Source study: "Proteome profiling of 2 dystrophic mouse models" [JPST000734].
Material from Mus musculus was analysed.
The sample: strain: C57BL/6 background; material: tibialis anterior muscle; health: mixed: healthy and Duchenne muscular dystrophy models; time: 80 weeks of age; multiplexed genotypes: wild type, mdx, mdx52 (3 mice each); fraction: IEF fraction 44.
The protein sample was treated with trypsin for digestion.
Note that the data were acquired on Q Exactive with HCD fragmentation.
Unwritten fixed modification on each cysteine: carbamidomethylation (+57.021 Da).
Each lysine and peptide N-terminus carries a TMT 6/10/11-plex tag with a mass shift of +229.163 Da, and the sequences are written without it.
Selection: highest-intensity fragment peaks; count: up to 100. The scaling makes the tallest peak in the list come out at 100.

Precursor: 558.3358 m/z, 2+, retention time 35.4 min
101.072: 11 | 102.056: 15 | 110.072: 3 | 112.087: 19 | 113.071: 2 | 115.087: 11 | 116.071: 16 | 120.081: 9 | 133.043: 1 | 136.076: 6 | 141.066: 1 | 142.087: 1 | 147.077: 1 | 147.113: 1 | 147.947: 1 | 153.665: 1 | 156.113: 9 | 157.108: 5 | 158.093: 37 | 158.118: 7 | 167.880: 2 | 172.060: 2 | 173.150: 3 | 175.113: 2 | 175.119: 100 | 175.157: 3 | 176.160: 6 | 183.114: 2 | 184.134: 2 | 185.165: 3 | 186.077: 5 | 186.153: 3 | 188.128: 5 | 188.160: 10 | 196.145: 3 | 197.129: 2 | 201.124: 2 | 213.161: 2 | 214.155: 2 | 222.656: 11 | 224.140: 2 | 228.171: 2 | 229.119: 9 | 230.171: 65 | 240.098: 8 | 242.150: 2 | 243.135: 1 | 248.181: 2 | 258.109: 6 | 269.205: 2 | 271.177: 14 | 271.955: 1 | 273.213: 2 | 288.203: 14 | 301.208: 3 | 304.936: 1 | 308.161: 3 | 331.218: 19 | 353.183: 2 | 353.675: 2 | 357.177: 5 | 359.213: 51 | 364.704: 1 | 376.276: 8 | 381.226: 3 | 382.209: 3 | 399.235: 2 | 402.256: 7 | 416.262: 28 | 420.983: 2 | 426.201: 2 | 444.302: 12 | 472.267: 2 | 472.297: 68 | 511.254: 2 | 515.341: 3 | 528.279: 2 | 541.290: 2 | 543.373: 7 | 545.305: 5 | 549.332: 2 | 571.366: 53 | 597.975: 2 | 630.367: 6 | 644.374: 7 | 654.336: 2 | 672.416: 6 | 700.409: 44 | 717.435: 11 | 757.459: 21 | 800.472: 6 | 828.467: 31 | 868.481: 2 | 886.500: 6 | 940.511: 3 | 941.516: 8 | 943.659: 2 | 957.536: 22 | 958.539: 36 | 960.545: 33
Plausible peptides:
1. ELVEQLR (very strong)
Chemical formula: C46[13C]4H87N12[15N]O15
Calculated mass: 1114.6549 Da
Intensity explained: 68%
Bonds covered: 6 of 6
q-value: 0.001
Protein: Leucine-rich repeat and calponin homology domain-containing protein 1 (Lrch1, P62046)
Residues the ladder does not order: none
Identified fragments:
175.119	y1
472.297	b2
230.171	cleaved tag
571.366	b3
359.213	b1
700.409	b4
158.093	y1-17
828.467	b5
416.262	y3
757.459	y6
331.218	a1
112.087	R-17 immonium
102.056	E immonium
271.177	y2-17
288.203	y2
444.302	a2
101.072	Q immonium
229.119	internal VE
240.098	internal EQ-18
644.374	y5
543.373	a3
672.416	a4
258.109	internal EQ
800.472	a5
357.177	internal VEQ
545.305	y4
157.108	y1-18
185.165	internal LV-28
528.279	y4-17
399.235	y3-17
242.150	internal QL
214.155	internal QL-28
213.161	internal LV
549.332	precursor-18^2+
201.124	internal VE-28